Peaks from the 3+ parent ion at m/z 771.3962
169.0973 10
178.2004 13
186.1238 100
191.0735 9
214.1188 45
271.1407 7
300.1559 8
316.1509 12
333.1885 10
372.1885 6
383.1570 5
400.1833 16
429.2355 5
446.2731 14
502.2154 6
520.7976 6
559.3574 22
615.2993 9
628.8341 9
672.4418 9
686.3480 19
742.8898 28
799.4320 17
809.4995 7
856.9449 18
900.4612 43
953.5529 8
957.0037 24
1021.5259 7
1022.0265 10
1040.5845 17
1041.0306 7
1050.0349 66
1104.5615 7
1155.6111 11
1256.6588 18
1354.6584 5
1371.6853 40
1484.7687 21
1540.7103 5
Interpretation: NVGELSDIIDTDSGSHIILRTG
Assignment confidence: 0.99
PTMs: none | Monoisotopic mass: 2311.1656 Da | Error: +0.5 ppm | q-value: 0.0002 | From protein: Peptidyl-prolyl cis-trans isomerase (LOC112287189, A0A7I4EZD6) | Location: 155-176 | Protein's organism: Physcomitrium patens | Residues whose order the peaks leave open: N1-V2, G14-S15, R20-G22
Marked peaks:
169.0973 10 ?
178.2004 13 ?
186.1238 100 a2
191.0735 9 ?
214.1188 45 b2
271.1407 7 b3
300.1559 8 internal-GEL
316.1509 12 internal-LSD
333.1885 10 y3
372.1885 6 a4
383.1570 5 b4-NH3
400.1833 16 b4
429.2355 5 internal-LSDI
446.2731 14 y4
502.2154 6 ?
520.7976 6 y10^2+
559.3574 22 y5
615.2993 9 ?
628.8341 9 y12^2+
672.4418 9 y6
686.3480 19 y13^2+
742.8898 28 y14^2+
799.4320 17 y15^2+
809.4995 7 y7
856.9449 18 y16^2+
900.4612 43 y17^2+
953.5529 8 y9
957.0037 24 y18^2+
1021.5259 7 y19^2+
1022.0265 10 y19^2+ 13C
1040.5845 17 y10
1041.0306 7 y20-H2O^2+
1050.0349 66 y20^2+
1104.5615 7 ?
1155.6111 11 y11
1256.6588 18 y12
1354.6584 5 y13-NH3
1371.6853 40 y13
1484.7687 21 y14
1540.7103 5 ?

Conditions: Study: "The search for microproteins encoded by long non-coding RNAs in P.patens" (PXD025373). Sampled organism(s): Physcomitrium patens. Endogenous peptide extraction as described previously; LC-MS/MS on a Q Exactive HF. Recorded for this sample: material: gametophore; extract: endogenous peptides. The workflow contained no protease digestion step. The peptide ions were fragmented by HCD; the mass spectrometer was Q Exactive HF.